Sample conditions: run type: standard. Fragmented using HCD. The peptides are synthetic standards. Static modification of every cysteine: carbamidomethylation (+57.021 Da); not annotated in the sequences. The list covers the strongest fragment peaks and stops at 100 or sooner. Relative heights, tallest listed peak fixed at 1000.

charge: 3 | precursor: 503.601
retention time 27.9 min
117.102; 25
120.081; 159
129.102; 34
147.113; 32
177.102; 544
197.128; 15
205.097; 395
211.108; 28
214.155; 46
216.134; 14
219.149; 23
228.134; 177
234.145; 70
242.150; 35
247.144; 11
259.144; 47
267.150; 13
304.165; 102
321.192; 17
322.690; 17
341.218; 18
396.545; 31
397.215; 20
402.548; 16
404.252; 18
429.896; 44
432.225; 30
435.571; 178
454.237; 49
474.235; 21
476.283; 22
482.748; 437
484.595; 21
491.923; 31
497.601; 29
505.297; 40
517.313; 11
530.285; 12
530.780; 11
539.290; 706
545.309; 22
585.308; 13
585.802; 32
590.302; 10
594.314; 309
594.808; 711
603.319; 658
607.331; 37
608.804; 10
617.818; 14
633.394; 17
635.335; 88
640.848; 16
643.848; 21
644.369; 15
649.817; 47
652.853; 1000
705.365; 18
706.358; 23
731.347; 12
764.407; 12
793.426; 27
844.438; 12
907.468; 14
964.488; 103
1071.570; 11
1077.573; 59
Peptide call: GFVQIGNCKTGISK [0.99]
Formula: C65H109N19O20S | Calculated monoisotopic mass: 1507.7817 Da | Precursor neutral mass: 1507.781 Da | Order not shown by the fragments: G11-I12
Explained peaks: 652.853 [y12(2+)], 594.808 [y11-NH3(2+)], 539.290 [y10(2+)], 603.319 [y11(2+)], 177.102 [a2], 482.748 [y9(2+)], 205.097 [b2], 594.314 [y11-H2O(2+)], 435.571 [y12(3+)], 228.134 [int. VQ], 120.081 [Imm-F], 964.488 [y9], 304.165 [b3], 234.145 [y2], 1077.573 [y10], 454.237 [y8(2+)], 214.155 [int. QI-CO], 505.297 [y5], 242.150 [int. QI], 129.102 [y1-H2O], 147.113 [y1], 432.225 [b4], 497.601 [precursor-H2O(3+)], 793.426 [y7], 219.149 [int. FV-CO], 545.309 [b5], 643.848 [y12-H2O(2+)], 474.235 [y9-NH3(2+)], 484.595 [y13(3+)], 397.215 [y7(2+)], 404.252 [y4], 341.218 [int. VQI], 633.394 [y6], 402.548 [y11(3+)], 216.134 [y2-H2O], 907.468 [y8], 585.308 [b6-NH3], 530.285 [y10-H2O(2+)], 247.144 [int. FV], 530.780 [y10-NH3(2+)], 517.313 [a5]